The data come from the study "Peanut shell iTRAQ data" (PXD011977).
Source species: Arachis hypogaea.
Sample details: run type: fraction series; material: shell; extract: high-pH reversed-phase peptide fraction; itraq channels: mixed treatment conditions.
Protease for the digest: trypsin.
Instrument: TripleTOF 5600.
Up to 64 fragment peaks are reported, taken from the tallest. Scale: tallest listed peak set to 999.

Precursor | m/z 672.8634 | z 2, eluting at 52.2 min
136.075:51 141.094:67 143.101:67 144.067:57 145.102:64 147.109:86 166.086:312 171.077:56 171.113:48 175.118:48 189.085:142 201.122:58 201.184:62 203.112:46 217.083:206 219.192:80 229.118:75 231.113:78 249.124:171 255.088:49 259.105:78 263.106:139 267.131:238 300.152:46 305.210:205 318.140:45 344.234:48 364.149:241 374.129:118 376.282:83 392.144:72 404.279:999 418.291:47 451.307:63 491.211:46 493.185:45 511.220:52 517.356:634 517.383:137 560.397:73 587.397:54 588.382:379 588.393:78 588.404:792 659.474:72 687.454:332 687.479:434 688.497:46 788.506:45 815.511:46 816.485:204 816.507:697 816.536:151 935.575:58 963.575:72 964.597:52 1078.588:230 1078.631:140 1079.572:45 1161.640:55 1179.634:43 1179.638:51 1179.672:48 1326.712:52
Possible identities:
#1 [iTRAQ8plex]-VIAVEFDTF | 50%
#2 [iTRAQ8plex]-VLAVEFDTF | 50%
Precursor neutral mass: 1343.712 Da
Peak labels for the leading candidate: 166.086 -> y1; 171.113 -> int. AV; 201.122 -> int. VE-CO; 229.118 -> int. VE; 249.124 -> y2-H2O; 267.131 -> y2; 300.152 -> int. AVE; 305.210 -> cleaved tag; 364.149 -> y3-H2O; 374.129 -> int. EFD-H2O; 376.282 -> a1; 392.144 -> int. EFD; 404.279 -> b1; 491.211 -> int. VEFD; 511.220 -> y4-H2O; 517.356 -> b2; 560.397 -> a3; 588.404 -> b3; 659.474 -> a4; 687.479 -> b4; 816.507 -> b5; 935.575 -> a6; 963.575 -> b6; 1078.588 -> b7; 1161.640 -> b8-H2O; 1179.672 -> b8